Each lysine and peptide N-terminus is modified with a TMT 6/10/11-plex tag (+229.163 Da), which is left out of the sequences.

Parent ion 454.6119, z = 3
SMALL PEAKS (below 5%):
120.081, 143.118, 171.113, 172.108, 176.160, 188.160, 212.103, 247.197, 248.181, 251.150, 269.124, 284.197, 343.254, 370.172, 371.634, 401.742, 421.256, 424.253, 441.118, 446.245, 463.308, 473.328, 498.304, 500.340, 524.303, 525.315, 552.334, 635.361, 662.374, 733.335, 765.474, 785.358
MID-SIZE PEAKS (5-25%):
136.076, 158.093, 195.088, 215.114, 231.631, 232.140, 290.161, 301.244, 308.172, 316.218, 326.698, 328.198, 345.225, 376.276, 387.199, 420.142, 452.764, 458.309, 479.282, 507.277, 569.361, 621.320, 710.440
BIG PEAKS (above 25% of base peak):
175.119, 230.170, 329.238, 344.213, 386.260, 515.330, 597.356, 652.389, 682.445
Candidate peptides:
  VGPNLHGLIGR [99%]
Modified residues: only the fixed ones
Calculated monoisotopic mass: 1360.8142 Da
Matched intensity: 75%
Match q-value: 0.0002
Stretches of unproven order: P3-N4
Annotation: 143.118: int(GL-CO); 158.093: y1-NH3; 171.113: int(GL); 175.119: y1; 195.088: int(HG); 212.103: int(PN); 215.114: y2-NH3; 230.170: tag ion; 232.140: y2; 251.150: int(LH); 269.124: int(GPN); 284.197: int(GLI); 301.244: a1; 308.172: int(LHG); 326.698: y6(2+); 328.198: y3-NH3; 329.238: b1; 345.225: y3; 386.260: b2; 421.256: int(LHGL); 424.253: b6(2+); 452.764: b7(2+); 458.309: y4; 498.304: y5-NH3; 515.330: y5; 569.361: a4; 597.356: b4; 635.361: y6-NH3; 652.389: y6; 682.445: a5; 710.440: b5; 765.474: y7

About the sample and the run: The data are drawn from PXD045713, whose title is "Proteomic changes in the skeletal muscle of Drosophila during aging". The sample originates from Drosophila melanogaster. Experimental condition: run type: fraction series; strain: w1118; material: thorax (skeletal muscle), male; mixed conditions: age 1 week and 8 weeks; fraction: 11. The digestion used trypsin. Fragmentation by HCD; spectra measured on Orbitrap Fusion.